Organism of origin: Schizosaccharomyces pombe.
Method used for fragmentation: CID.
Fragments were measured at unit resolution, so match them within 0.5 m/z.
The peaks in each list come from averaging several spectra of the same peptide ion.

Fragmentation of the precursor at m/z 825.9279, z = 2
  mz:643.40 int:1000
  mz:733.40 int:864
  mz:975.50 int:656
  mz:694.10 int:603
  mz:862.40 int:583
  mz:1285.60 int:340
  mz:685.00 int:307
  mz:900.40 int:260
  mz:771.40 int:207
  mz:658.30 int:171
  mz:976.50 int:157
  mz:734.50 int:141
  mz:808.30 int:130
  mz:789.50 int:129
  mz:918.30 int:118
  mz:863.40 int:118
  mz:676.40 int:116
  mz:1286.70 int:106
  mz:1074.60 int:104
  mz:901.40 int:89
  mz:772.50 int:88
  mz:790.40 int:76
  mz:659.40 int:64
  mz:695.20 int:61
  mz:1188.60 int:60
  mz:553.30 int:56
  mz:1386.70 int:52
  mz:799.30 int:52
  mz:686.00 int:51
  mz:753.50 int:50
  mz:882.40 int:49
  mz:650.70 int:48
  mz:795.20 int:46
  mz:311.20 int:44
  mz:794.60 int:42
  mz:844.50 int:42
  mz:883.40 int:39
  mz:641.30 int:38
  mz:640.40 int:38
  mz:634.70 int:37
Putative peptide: TYTPNVIEPSFGLGR
Confidence in the match: 0.99
Modified residues: none | Molecular formula: C75H115N19O23 | Theoretical neutral mass: 1649.8413 Da | Explained intensity: 87% | Bonds covered: 7 of 14 | Order not fixed by the main ion series: T1-Y2, P9-R15
Peak labels: 643.40 -> y12^2; 733.40 -> y7; 975.50 -> y9; 694.10 -> y13^2; 862.40 -> y8; 1285.60 -> y12; 685.00 -> y13-H2O^2; 900.40 -> b8-H2O; 771.40 -> b7-H2O; 658.30 -> b6-H2O; 976.50 -> y9 M+1; 734.50 -> y7 M+1; 789.50 -> b7; 918.30 -> b8; 863.40 -> y8 M+1; 676.40 -> b6; 1286.70 -> y12 M+1; 1074.60 -> y10; 772.50 -> b7-H2O M+1; 790.40 -> b7 M+1; 1188.60 -> y11; 1386.70 -> y13; 844.50 -> y8-H2O